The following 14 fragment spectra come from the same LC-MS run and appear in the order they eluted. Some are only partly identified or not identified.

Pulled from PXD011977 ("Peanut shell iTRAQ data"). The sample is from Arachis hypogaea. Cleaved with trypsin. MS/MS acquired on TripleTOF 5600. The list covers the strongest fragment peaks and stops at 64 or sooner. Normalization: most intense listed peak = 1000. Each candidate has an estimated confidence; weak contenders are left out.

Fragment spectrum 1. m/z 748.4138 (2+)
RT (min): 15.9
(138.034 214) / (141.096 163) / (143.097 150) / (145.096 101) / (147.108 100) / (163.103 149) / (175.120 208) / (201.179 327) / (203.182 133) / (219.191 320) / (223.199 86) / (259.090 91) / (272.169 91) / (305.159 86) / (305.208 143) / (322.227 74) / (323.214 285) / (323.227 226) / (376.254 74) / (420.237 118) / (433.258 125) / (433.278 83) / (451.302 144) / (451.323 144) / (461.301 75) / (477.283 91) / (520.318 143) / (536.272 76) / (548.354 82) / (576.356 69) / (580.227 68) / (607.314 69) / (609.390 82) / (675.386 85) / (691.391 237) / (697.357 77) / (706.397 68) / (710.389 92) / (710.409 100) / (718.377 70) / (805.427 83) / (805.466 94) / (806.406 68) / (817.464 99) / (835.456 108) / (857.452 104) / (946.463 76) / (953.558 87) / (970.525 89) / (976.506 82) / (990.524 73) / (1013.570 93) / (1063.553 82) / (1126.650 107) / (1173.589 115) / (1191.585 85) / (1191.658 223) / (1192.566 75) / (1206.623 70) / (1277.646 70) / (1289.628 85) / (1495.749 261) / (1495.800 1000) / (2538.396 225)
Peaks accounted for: 691.391 -> y6, 175.120 -> y1, 305.159 -> y2-NH3, 433.278 -> b1, 805.427 -> b5, 976.506 -> y9, 1063.553 -> y10, 990.524 -> b7, 806.406 -> y7
Putative IDs:
1. [iTRAQ8plex]-QSVADANIAFR, probable, 90%
Cleavages seen: 6 of 10

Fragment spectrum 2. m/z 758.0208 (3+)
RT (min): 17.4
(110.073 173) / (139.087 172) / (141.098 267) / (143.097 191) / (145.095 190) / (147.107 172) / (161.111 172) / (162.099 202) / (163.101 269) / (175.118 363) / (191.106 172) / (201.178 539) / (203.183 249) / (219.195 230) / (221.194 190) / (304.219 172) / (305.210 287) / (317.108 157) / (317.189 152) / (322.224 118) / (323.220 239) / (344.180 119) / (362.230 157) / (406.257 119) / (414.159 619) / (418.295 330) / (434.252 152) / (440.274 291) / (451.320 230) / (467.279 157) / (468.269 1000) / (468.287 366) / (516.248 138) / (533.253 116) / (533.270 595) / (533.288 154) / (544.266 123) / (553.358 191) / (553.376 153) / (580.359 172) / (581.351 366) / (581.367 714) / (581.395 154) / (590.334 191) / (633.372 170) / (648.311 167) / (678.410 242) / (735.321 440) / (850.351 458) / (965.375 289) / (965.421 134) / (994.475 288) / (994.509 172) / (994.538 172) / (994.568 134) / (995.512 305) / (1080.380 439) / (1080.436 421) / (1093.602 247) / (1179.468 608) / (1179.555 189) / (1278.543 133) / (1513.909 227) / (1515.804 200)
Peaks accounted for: 468.269 -> b1, 581.367 -> b2, 414.159 -> int PSND, 1179.468 -> y11, 533.270 -> y5, 850.351 -> y8, 735.321 -> y7, 175.118 -> y1, 440.274 -> a1, 965.375 -> y9, 305.210 -> tag ion, 678.410 -> b3, 553.358 -> a2, 994.509 -> b6, 317.108 -> int SND, 317.189 -> y3, 516.248 -> y5-NH3, 1278.543 -> y12
Putative IDs:
1. [iTRAQ8plex]-YLPSNDVVDDDSDSEAAR, confident, 99%
Cleavages seen: 11 of 17

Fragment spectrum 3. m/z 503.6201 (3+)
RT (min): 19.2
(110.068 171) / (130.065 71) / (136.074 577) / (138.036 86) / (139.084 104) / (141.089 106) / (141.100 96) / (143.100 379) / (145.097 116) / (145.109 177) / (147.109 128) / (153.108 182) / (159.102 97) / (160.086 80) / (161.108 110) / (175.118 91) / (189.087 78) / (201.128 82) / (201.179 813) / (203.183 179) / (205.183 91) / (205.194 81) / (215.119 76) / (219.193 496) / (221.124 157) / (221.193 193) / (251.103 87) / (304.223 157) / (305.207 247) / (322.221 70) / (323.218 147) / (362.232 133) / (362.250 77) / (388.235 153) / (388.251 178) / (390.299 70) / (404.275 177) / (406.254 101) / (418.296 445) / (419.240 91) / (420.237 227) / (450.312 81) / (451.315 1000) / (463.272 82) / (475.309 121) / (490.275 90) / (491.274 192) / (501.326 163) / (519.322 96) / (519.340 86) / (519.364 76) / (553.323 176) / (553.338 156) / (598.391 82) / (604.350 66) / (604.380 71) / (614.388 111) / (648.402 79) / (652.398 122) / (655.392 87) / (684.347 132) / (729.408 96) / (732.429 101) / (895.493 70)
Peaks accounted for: 451.315 -> y1, 136.074 -> Imm-Y, 418.296 -> b1, 501.326 -> b2-H2O, 614.388 -> y2, 729.408 -> y3, 519.340 -> b2, 648.402 -> b3-H2O, 390.299 -> a1, 895.493 -> b5
Putative IDs:
1. [iTRAQ8plex]-LTFNDYK[iTRAQ8plex], confident, 99%
Cleavages seen: 5 of 6
Organism: Arachis hypogaea

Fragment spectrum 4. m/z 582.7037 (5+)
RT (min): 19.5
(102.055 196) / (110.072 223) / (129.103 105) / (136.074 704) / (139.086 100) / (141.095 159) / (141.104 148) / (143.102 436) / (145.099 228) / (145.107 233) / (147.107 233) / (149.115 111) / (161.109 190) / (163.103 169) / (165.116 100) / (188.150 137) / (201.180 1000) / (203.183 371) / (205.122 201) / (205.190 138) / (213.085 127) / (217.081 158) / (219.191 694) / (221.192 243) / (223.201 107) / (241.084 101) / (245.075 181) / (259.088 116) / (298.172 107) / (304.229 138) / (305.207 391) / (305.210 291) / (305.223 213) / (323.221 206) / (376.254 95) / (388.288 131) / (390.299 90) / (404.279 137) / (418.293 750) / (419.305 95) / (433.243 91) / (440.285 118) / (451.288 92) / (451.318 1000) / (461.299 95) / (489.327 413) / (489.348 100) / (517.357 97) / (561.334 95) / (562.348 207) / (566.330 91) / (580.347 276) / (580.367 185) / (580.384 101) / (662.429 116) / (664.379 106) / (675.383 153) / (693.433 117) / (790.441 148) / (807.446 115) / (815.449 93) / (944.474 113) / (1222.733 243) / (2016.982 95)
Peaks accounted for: 451.318 -> y1, 418.293 -> b1, 136.074 -> Imm-Y, 489.327 -> b2, 305.210 -> tag ion, 1222.733 -> b6, 562.348 -> y2-H2O, 102.055 -> Imm-E, 580.367 -> y2, 693.433 -> y3, 944.474 -> b11 2+, 2016.982 -> b12, 390.299 -> a1
Putative IDs:
1. [iTRAQ8plex]-LAADDK[iTRAQ8plex]YEDEEEAELEK[iTRAQ8plex], confident, 99%
Cleavages seen: 8 of 16

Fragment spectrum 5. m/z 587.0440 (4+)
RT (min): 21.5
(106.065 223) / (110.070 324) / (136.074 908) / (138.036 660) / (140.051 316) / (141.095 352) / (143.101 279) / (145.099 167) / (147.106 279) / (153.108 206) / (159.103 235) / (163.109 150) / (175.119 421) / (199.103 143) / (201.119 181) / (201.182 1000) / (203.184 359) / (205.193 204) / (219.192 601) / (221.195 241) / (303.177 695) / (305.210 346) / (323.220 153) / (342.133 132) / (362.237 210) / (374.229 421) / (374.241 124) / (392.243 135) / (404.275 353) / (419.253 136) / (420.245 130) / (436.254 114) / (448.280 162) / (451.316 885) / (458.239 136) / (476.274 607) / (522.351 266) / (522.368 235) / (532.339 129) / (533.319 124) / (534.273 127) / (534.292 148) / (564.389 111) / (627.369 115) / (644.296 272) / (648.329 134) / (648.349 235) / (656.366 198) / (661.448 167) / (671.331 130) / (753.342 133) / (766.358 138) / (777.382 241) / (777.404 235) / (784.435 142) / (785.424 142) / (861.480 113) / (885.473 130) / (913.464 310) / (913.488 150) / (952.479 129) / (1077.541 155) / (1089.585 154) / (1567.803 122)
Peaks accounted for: 303.177 -> y2, 175.119 -> y1, 404.275 -> b1, 305.210 -> tag ion, 644.296 -> y5, 648.349 -> b3, 777.404 -> b4, 1077.541 -> b16-NH3 2+, 533.319 -> b2
Putative IDs:
1. [iTRAQ8plex]-VEDELIADRDQLPEDQR, probable, 90%
Cleavages seen: 7 of 16
Organism: Arachis hypogaea

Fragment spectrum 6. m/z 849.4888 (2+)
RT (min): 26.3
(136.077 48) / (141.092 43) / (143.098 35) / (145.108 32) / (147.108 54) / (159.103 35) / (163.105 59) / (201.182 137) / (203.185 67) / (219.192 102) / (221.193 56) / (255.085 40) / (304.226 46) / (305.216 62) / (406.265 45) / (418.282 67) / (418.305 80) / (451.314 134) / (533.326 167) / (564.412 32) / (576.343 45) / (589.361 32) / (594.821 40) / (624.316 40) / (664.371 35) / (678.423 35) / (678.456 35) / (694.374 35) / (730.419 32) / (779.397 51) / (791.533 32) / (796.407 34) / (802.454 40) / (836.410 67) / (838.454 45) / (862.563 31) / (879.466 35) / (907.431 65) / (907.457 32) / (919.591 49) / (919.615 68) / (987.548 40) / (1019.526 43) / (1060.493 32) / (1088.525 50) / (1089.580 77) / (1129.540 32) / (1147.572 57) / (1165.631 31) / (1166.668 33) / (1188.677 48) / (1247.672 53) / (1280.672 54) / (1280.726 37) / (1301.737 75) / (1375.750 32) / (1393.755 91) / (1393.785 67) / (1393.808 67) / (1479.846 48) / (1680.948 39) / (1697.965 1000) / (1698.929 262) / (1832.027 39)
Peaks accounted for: 533.326 -> b2, 451.314 -> y1, 418.305 -> b1, 836.410 -> b5, 305.216 -> tag ion, 1280.672 -> y9, 1247.672 -> b9, 779.397 -> b4, 919.591 -> y6, 678.456 -> y3, 664.371 -> b3, 879.466 -> a6, 564.412 -> y2, 907.457 -> b6, 791.533 -> y4, 862.563 -> y5
Putative IDs:
1. [iTRAQ8plex]-IDMDGALNLK[iTRAQ8plex], confident, 99%
Cleavages seen: 9 of 9

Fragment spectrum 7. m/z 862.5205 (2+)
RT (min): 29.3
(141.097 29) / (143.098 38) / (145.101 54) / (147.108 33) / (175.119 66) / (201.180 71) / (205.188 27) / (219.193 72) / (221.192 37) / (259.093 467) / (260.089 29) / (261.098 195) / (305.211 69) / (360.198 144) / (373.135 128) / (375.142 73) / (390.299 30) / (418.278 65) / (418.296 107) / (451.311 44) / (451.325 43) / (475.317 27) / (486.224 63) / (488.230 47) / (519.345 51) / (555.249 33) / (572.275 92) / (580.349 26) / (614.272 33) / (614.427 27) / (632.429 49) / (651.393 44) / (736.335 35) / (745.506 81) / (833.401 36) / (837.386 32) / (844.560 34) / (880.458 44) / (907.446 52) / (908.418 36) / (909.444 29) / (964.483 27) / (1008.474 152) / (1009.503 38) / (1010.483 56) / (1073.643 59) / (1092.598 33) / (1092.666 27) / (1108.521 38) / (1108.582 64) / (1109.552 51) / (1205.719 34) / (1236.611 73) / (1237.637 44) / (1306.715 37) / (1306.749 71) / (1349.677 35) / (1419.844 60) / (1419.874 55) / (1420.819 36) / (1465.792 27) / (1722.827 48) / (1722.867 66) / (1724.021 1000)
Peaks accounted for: 418.296 -> b1, 745.506 -> b4, 1306.749 -> y9, 305.211 -> tag ion, 1073.643 -> b7, 519.345 -> b2, 632.429 -> b3, 651.393 -> y3, 451.311 -> y1, 880.458 -> y5, 1205.719 -> y8, 390.299 -> a1, 614.427 -> b3-H2O
Putative IDs:
1. [iTRAQ8plex]-ITILVNDAEK[iTRAQ8plex], probable, 90%
Cleavages seen: 7 of 9

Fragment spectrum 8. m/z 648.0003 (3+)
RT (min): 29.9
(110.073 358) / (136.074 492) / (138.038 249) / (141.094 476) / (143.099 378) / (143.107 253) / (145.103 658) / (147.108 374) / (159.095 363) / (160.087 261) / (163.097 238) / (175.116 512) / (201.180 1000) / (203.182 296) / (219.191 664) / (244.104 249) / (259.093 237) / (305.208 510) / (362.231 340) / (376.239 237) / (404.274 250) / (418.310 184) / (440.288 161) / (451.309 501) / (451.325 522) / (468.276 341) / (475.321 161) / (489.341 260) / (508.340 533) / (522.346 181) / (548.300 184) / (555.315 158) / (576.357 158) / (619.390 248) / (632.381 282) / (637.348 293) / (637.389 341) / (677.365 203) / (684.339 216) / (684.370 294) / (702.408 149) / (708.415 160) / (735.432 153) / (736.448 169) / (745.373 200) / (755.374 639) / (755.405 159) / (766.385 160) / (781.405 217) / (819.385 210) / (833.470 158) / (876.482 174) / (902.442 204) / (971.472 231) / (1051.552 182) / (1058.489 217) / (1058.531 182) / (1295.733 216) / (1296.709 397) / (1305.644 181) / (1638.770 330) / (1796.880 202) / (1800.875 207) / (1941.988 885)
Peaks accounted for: 175.116 -> y1, 362.231 -> b1, 637.348 -> y5, 677.365 -> b3, 745.373 -> b10 2+, 548.300 -> b2, 1051.552 -> y8, 1305.644 -> b8, 766.385 -> y6
Putative IDs:
1. [iTRAQ8plex]-GWEVDREELAFMR, probable, 90%
Cleavages seen: 8 of 12

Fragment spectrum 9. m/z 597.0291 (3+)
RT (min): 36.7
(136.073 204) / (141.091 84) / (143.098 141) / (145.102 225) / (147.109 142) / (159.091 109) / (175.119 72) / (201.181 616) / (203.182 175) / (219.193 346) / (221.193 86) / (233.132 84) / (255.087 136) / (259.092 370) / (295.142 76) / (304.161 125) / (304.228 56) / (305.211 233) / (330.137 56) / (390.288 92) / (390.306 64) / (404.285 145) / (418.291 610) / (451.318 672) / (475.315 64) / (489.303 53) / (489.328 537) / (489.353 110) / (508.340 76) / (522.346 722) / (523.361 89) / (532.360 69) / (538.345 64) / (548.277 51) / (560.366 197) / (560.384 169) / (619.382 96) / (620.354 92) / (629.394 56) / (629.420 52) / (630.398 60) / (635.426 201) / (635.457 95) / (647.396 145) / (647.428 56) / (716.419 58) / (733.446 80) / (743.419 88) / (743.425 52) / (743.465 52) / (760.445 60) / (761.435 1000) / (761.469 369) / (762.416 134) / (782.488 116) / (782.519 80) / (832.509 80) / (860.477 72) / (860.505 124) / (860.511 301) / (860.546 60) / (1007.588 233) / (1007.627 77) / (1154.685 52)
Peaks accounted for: 761.435 -> b5, 522.346 -> y2, 451.318 -> y1, 418.291 -> b1, 489.328 -> b2, 860.511 -> b6, 1007.588 -> b7, 305.211 -> tag ion, 635.426 -> y3, 560.366 -> b3, 647.396 -> b4, 782.519 -> y4, 733.446 -> a5, 832.509 -> a6, 295.142 -> int FF, 390.306 -> a1, 629.394 -> b4-H2O, 743.425 -> b5-H2O
Putative IDs:
1. [iTRAQ8plex]-LAASNVFFIAK[iTRAQ8plex], confident, 99%
Cleavages seen: 10 of 10

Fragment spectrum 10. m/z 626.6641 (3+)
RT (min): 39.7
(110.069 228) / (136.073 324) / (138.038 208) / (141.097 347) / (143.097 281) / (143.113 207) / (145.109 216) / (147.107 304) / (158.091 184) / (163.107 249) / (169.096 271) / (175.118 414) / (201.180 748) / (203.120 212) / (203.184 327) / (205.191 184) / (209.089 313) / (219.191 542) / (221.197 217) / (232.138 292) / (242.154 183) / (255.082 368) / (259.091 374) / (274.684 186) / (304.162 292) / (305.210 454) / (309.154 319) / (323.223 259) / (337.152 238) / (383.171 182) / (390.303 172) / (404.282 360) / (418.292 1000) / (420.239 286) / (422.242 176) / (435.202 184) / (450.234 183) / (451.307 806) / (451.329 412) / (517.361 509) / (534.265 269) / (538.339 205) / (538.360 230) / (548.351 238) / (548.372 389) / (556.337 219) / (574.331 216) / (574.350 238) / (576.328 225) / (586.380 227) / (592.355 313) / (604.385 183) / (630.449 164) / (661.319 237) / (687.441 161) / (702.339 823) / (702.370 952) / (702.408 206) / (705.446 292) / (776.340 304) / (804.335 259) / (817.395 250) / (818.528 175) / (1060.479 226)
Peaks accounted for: 418.292 -> b1, 702.370 -> y6, 305.210 -> tag ion, 175.118 -> y1, 592.355 -> b3, 304.162 -> y2, 705.446 -> b4, 534.265 -> y4, 817.395 -> y7, 574.350 -> b3-H2O, 1060.479 -> y9, 158.091 -> y1-NH3, 435.202 -> y3, 818.528 -> b5, 390.303 -> a1, 687.441 -> b4-H2O
Putative IDs:
1. [iTRAQ8plex]-LSSLLNEDPAVMER, confident, 99%
Cleavages seen: 10 of 13

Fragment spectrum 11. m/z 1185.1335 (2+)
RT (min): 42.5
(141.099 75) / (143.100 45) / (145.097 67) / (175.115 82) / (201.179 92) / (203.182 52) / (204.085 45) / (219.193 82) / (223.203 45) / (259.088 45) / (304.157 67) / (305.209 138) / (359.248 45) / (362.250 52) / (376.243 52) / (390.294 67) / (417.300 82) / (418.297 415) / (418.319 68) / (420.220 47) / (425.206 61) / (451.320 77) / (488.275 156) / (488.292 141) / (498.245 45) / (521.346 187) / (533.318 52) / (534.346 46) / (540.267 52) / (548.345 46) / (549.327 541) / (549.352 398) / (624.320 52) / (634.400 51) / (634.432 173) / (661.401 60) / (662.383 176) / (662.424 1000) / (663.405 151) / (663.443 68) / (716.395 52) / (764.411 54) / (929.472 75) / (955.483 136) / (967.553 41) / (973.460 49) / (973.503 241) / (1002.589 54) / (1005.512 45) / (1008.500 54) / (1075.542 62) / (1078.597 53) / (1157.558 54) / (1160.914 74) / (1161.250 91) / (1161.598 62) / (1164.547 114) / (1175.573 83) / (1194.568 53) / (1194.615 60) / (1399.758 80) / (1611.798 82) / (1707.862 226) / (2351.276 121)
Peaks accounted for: 662.424 -> b3, 549.327 -> b2, 418.297 -> b1, 973.503 -> y8, 1707.862 -> y15, 521.346 -> a2, 634.432 -> a3, 488.275 -> y4, 955.483 -> y8-H2O, 1175.573 -> y10, 1157.558 -> y10-H2O, 716.395 -> y6
Putative IDs:
1. [iTRAQ8plex]-LMLPPPQISDQELDEIAR, probable, 90%
Cleavages seen: 7 of 17

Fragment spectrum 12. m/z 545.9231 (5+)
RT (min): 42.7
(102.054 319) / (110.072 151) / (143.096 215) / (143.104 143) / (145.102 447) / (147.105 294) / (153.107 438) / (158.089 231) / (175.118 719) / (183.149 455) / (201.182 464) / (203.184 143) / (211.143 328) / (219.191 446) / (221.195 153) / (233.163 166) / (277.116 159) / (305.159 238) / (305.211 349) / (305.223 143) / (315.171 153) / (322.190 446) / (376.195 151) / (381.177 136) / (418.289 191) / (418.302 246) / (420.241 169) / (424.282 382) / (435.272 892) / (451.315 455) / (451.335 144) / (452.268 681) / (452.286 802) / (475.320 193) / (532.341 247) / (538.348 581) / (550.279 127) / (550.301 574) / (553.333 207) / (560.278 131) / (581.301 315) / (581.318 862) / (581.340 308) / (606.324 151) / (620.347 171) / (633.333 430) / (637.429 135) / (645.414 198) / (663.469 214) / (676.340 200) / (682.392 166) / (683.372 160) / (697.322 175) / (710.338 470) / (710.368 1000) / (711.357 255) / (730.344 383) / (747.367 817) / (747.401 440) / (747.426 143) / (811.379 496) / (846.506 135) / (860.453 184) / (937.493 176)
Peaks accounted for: 538.348 -> y2, 451.315 -> y1, 424.282 -> y5 2+, 102.054 -> Imm-E, 532.341 -> b3, 418.302 -> b1, 645.414 -> b4, 475.320 -> b2, 110.072 -> Imm-H, 637.429 -> y3, 846.506 -> b6
Putative IDs:
1. [iTRAQ8plex]-LGGLNSLLGVEHSPSIPIVSK[iTRAQ8plex], probable, 90%
Cleavages seen: 9 of 20
Organism: Arachis hypogaea

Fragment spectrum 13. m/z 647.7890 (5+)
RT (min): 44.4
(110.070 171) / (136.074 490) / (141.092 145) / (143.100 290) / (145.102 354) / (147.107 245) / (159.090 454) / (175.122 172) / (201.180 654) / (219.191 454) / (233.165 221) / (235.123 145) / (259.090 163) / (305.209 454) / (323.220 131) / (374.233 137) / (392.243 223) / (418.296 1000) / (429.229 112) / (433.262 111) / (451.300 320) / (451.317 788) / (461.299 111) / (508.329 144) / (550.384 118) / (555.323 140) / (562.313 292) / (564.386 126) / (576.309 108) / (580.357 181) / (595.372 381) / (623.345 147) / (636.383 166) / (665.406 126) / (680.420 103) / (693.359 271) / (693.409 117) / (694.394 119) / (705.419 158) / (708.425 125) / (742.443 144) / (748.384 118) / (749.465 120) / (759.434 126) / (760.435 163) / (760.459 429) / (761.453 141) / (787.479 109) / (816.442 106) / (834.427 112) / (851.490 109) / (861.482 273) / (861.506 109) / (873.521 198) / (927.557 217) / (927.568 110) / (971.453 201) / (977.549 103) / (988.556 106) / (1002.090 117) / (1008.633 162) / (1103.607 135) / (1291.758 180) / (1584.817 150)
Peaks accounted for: 418.296 -> b1, 451.317 -> y1, 760.459 -> b5, 927.557 -> y5, 873.521 -> b6, 580.357 -> y2, 110.070 -> Imm-H, 742.443 -> b5-H2O, 1002.090 -> y12 2+, 680.420 -> y6 2+
Putative IDs:
1. [iTRAQ8plex]-LPTSGIVFLSLNDLTK[iTRAQ8plex]PHLEK[iTRAQ8plex], possible, 45%
2. [iTRAQ8plex]-LPTSGIVFISLNDLTK[iTRAQ8plex]PHLEK[iTRAQ8plex], possible, 45%

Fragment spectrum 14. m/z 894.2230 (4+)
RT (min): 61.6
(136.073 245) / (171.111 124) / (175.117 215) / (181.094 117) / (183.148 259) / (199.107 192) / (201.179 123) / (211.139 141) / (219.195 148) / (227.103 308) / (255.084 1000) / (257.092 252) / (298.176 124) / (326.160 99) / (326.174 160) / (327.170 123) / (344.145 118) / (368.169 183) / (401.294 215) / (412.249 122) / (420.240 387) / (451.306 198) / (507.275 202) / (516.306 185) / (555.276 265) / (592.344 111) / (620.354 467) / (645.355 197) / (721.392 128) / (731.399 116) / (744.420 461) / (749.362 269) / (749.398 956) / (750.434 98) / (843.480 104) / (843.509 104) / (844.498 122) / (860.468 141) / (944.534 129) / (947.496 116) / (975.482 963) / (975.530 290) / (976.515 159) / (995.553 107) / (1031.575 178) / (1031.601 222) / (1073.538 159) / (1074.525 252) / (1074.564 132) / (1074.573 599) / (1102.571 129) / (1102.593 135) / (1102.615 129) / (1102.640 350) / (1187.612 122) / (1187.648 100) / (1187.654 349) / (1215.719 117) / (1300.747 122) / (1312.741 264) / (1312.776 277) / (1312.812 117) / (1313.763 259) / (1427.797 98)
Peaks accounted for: 975.482 -> b6, 749.398 -> b4, 620.354 -> b3, 744.420 -> y6, 420.240 -> b1, 227.103 -> int EP, 555.276 -> int PTAGLD, 1312.741 -> y12, 136.073 -> Imm-Y, 175.117 -> y1, 401.294 -> y3, 507.275 -> b2, 645.355 -> y5, 199.107 -> int PT, 516.306 -> y4, 1031.575 -> y9, 1074.564 -> b7, 1102.615 -> y10, 944.534 -> y8, 171.111 -> int GL, 1300.747 -> b9, 344.145 -> int VED, 731.399 -> b4-H2O, 947.496 -> a6, 843.480 -> y7, 1187.648 -> b8, 1427.797 -> y13
Putative IDs:
1. [iTRAQ8plex]-DSIEPEVLLYDEPTAGLDPIASTVVEDLIR, confident, 99%
Cleavages seen: 19 of 29